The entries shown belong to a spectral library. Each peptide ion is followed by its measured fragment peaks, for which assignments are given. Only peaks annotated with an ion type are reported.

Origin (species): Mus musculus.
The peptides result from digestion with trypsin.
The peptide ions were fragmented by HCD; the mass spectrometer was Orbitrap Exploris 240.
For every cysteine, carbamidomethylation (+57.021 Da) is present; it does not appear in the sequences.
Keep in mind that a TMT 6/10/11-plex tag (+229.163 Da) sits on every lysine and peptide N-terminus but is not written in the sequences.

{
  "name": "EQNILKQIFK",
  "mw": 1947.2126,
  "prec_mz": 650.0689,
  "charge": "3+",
  "peak_list": [[120.079,9,"imm(F)"],[230.166,100,"cleaved tag"],[331.213,12,"a1"],[359.207,28,"b1"],[376.270,38,"y1"],[487.264,13,"b2"],[523.336,49,"y2"],[561.366,10,"y5 2+"],[573.311,11,"a3"],[592.865,27,"b6 2+"],[601.305,41,"b3"],[617.908,11,"y6 2+"],[636.418,28,"y3"],[656.893,41,"b7 2+"],[686.391,27,"a4"],[713.435,13,"b8 2+"],[714.386,35,"b4"],[731.470,8,"y8 2+"],[747.452,6,"y4-NH3"],[764.473,31,"y4"],[786.974,7,"b9 2+"],[787.469,10,"b9 2+ M+1"],[795.499,11,"y9 2+"],[827.468,27,"b5"],[1121.724,11,"y5"],[1234.811,6,"y6"]]
}
Match probability: 99%

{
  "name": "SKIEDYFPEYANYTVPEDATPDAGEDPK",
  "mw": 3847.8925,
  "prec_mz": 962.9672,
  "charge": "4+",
  "peak_list": [[120.079,3,"imm(F)"],[136.074,30,"imm(Y)"],[185.089,3,"int. PD-CO"],[186.084,3,"int. AN"],[199.105,10,"int. TP"],[213.084,7,"int. PD"],[227.099,17,"int. PE"],[230.166,9,"cleaved tag"],[278.109,3,"int. NY"],[284.120,3,"int. PDA"],[342.124,20,"int. PED"],[349.145,3,"int. YAN"],[376.270,7,"y1"],[385.166,3,"int. DATP"],[390.160,8,"int. PEY"],[413.160,10,"int. PEDA"],[461.195,4,"int. PEYA"],[470.181,3,"int. PDAGE"],[473.321,100,"y2"],[514.206,6,"int. PEDAT"],[516.303,24,"b5 2+"],[529.263,6,"y8 2+"],[575.237,6,"int. PEYAN"],[585.205,6,"int. PDAGED"],[588.346,8,"y3"],[597.833,20,"b6 2+"],[671.366,49,"b7 2+"],[674.448,3,"b2"],[717.386,2,"y4"],[719.891,5,"b8 2+"],[774.407,10,"y5"],[784.411,48,"b9 2+"],[845.443,11,"y6"],[865.941,20,"b10 2+"],[901.459,18,"b11 2+"],[901.961,22,"b11 2+ M+1"],[916.571,3,"b4"],[958.479,15,"b12 2+"],[958.981,19,"b12 2+ M+1"],[960.467,4,"y7"],[1031.596,15,"b5"],[1040.010,4,"b13 2+"],[1040.510,6,"b13 2+ M+1"],[1057.519,29,"y8"],[1081.527,5,"b14-H2O 2+"],[1158.561,3,"y9"],[1194.658,11,"b6"],[1313.729,6,"a7"],[1341.723,23,"b7"],[1567.813,3,"b9"],[1568.821,3,"b9 M+1"],[1570.714,4,"y13"]]
}
Match probability: 99%

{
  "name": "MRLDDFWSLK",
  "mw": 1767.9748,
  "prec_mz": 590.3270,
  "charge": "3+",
  "peak_list": [[120.079,29,"imm(F)"],[159.089,76,"imm(W)"],[230.166,60,"cleaved tag"],[259.155,13,"b2 2+"],[373.209,54,"b4 2+"],[376.270,81,"y1"],[430.722,100,"b5 2+"],[489.352,35,"y2"],[500.278,14,"b2-NH3"],[504.254,11,"b6 2+"],[517.306,21,"b2"],[576.383,74,"y3"],[597.292,8,"b7 2+"],[640.808,10,"b8 2+"],[728.384,13,"b4-NH3"],[745.410,6,"b4"],[762.457,23,"y4"],[843.411,37,"b5-NH3"],[860.435,46,"b5"],[909.524,18,"y5"],[990.477,11,"b6-NH3"],[1007.499,11,"b6"],[1024.543,9,"y6"]]
}
Match probability: 99%

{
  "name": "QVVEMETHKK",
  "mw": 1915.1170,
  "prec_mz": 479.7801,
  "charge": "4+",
  "peak_list": [[110.070,24,"imm(H)"],[230.167,39,"cleaved tag"],[233.092,5,"int. EM-CO"],[261.086,5,"int. EM"],[290.865,14,"y3 3+"],[324.547,4,"y4 3+"],[330.229,8,"a1"],[358.223,78,"b1"],[367.265,34,"y2 2+"],[376.270,36,"y1"],[429.296,14,"a2"],[435.793,39,"y3 2+"],[457.290,100,"b2"],[486.317,48,"y4 2+"],[528.362,6,"a3"],[541.832,13,"y5-H2O 2+"],[550.837,37,"y5 2+"],[556.357,48,"b3"],[607.351,3,"y6-H2O 2+"],[616.356,31,"y6 2+"],[657.403,9,"a4"],[671.871,12,"y7-H2O 2+"],[680.876,22,"y7 2+"],[685.397,73,"b4"],[733.522,5,"y2"],[816.435,13,"b5"],[945.475,8,"b6"]]
}
Match probability: 99%

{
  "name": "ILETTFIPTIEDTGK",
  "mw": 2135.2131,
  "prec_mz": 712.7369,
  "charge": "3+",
  "peak_list": [[120.079,100,"imm(F)"],[171.110,19,"int. PT-CO"],[181.094,25,"int. PT-H2O"],[187.141,12,"int. TI-CO"],[197.125,3,"int. TI-H2O"],[199.104,21,"int. PT"],[215.136,7,"int. TI"],[230.167,30,"cleaved tag"],[243.130,4,"int. LE"],[294.176,10,"int. IPT-H2O"],[312.186,7,"int. IPT"],[315.255,8,"a1"],[343.249,20,"b1"],[376.270,21,"y1"],[433.290,42,"y2"],[441.227,4,"int. PTIE"],[456.331,20,"b2"],[516.325,5,"y3-H2O"],[534.336,59,"y3"],[557.378,5,"a3"],[585.371,30,"b3"],[631.352,7,"y4-H2O"],[649.361,53,"y4"],[668.406,14,"b4-H2O"],[686.416,30,"b4"],[759.467,12,"a5"],[760.391,11,"y5-H2O"],[769.452,54,"b5-H2O"],[778.400,48,"y5"],[787.462,80,"b5"],[891.482,18,"y6"],[906.534,24,"a6"],[916.519,26,"b6-H2O"],[934.527,55,"b6"],[974.516,3,"y7-H2O"],[992.526,10,"y7"],[1019.621,3,"a7"],[1047.609,23,"b7"],[1071.570,6,"y8-H2O"],[1089.578,31,"y8"]]
}
Match probability: 99%

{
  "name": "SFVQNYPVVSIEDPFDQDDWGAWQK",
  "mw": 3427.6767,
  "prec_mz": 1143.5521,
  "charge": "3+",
  "peak_list": [[120.079,10,"imm(F)"],[136.074,28,"imm(Y)"],[159.089,8,"imm(W)"],[169.131,18,"int. PV-CO"],[173.126,10,"int. SI-CO"],[185.089,4,"int. DP-CO"],[197.125,22,"int. PV"],[201.120,6,"int. SI"],[213.084,3,"int. DP"],[217.130,11,"int. PF-CO"],[230.167,23,"cleaved tag"],[243.105,3,"int. QN"],[244.089,3,"int. DQ"],[245.124,7,"int. PF"],[296.192,8,"int. PVV"],[317.197,11,"b1"],[359.113,4,"int. DQD"],[360.150,17,"int. DPF"],[376.270,39,"y1"],[383.223,4,"int. PVVS"],[436.269,5,"a2"],[464.264,25,"b2"],[475.175,6,"int. DPFD"],[487.301,7,"y2-NH3"],[488.206,6,"int. PFDQ"],[504.326,39,"y2"],[535.336,7,"a3"],[563.330,36,"b3"],[603.231,8,"int. PFDQD"],[663.393,7,"a4"],[690.402,45,"y3"],[691.385,45,"b4"],[718.257,9,"int. PFDQDD"],[761.438,24,"y4"],[777.432,12,"a5"],[788.402,3,"b5-NH3"],[805.427,100,"b5"],[818.459,45,"y5"],[940.493,27,"a6"],[951.465,5,"b6-NH3"],[968.487,76,"b6"],[1004.536,19,"y6"],[1065.541,7,"b7"],[1119.560,11,"y7"],[1136.609,6,"a8"],[1147.581,3,"b8-NH3"],[1164.607,17,"b8"],[1234.588,10,"y8"],[1263.675,9,"b9"],[1332.691,5,"b10-H2O"],[1333.696,7,"b10-H2O M+1"],[1345.620,6,"y9-NH3"],[1350.707,5,"b10"],[1362.644,5,"y9"],[1477.670,5,"y10"],[1707.848,3,"b13"],[1721.783,4,"y12"]]
}
Match probability: 99%